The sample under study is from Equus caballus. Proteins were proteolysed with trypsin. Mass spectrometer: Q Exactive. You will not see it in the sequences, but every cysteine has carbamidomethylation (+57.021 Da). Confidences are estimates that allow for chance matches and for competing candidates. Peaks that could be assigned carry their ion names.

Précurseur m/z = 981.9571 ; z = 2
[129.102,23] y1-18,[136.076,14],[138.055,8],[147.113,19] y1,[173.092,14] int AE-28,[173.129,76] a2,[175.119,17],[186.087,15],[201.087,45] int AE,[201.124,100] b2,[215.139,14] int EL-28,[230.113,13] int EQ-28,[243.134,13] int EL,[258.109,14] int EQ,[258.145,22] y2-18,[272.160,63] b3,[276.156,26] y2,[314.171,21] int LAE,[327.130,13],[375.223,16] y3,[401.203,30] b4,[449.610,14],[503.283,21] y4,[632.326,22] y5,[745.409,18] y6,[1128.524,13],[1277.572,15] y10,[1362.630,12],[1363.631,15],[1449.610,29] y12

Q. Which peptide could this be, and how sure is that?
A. SLAELGDCNEELEQVEK (0.99)

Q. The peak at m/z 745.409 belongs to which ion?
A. m/z 745.409 is due to y6, that is, the last 6 residues (LEQVEK), charge 1+.